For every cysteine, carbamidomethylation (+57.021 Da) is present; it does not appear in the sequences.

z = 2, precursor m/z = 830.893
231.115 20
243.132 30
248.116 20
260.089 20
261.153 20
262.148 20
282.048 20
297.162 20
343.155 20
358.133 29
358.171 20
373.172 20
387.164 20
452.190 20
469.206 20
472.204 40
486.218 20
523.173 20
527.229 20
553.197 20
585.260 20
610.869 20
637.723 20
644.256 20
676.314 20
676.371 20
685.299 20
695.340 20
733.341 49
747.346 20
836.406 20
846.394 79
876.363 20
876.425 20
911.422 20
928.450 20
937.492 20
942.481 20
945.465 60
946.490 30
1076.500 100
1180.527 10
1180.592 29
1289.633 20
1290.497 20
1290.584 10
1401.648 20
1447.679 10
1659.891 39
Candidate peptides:
- IEENVMVLDDQNNK [0.99]
Modified residues: none; Chemical formula: C68H113N19O27S; Calculated mass: 1659.7774 Da; Intensity explained: 37%; Bonds covered: 7 of 13; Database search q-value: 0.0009
Explained peaks: y2 = 261.153; y7 = 846.394; y8 = 945.465; y9 = 1076.500; y11 = 1289.633; b2 = 243.132; b4 = 486.218; y3-NH3 = 358.171; y8-NH3 = 928.450; y12-NH3 = 1401.648; int. DQN = 358.133; int. EENV = 472.204

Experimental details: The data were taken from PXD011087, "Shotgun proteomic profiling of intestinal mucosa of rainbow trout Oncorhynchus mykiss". Sample origin: Oncorhynchus mykiss. Sample details: material: posterior intestinal mucosa; treatment: Yersinia ruckeri biotype 1 (CSF007-82) bath exposure; time: 3 days post exposure; extract: FASP tryptic digest. Digestion: trypsin. MS/MS acquired on TripleTOF 5600.